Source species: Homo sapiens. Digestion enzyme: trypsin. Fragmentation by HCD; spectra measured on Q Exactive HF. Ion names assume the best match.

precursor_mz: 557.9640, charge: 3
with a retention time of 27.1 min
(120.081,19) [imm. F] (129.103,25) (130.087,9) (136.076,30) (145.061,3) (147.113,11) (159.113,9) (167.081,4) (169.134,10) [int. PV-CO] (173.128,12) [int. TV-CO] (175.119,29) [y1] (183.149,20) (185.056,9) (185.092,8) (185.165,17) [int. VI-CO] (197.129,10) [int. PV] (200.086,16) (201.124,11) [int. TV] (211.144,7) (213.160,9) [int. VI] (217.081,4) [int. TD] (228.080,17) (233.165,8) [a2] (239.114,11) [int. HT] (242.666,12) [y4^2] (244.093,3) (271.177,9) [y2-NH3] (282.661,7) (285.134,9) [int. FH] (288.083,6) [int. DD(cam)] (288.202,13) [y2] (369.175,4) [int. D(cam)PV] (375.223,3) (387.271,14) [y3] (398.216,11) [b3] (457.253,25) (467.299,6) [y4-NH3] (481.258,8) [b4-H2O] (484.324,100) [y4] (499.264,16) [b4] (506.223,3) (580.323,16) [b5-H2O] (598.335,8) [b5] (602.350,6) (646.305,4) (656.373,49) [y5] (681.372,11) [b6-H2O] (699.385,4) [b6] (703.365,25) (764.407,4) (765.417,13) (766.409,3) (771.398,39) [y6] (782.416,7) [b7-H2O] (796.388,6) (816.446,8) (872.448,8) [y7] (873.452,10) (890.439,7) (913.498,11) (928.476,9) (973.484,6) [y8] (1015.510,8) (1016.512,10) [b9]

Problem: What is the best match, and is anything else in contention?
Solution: IFHTVTTTDD(cam)PVIR 90%

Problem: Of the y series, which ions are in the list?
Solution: y1, y2, y3, y4, y5, y6, y7 and y8.